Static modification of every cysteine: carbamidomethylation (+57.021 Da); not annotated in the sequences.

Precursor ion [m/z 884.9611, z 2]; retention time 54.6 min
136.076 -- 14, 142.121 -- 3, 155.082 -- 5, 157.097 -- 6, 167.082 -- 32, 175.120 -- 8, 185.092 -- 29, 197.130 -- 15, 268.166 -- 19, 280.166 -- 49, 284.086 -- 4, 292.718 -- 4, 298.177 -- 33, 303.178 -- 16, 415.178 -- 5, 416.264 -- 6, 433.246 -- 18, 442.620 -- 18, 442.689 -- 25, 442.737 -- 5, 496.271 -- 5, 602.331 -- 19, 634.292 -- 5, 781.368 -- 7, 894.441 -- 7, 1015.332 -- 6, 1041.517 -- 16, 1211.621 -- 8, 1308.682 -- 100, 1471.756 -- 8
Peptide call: PSLYPGLFLFTTPCR - 99%
Molecular formula: C84H125N19O21S
Monoisotopic mass: 1767.9018 Da
Error: +3.3 ppm
Species: Homo sapiens
Neutral mass: 1767.908 Da
Residues whose order the peaks leave open: P1-S2, G6-L7, T11-C14
Assignments:
1308.682  y11
280.166  b3-H2O
298.177  b3
167.082  b2-H2O
185.092  b2
268.166  internal-PGL
1041.517  y8
136.076  Y immonium
175.120  y1
1471.756  y12
1211.621  y10
781.368  y6
894.441  y7
157.097  a2
155.082  internal-PG
634.292  y5
415.178  y3-NH3

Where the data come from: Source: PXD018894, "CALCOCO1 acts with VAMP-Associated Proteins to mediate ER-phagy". The sample material stems from Homo sapiens. Sample details: strain: Flp-In T-REx HEK293; material: cell lysate; genotype: stable expression of EGFP-CALCOCO1; treatment: bait: EGFP-CALCOCO1; extract: GFP immunoprecipitate. Proteins were digested with trypsin. Run on Q Exactive, fragmented with HCD.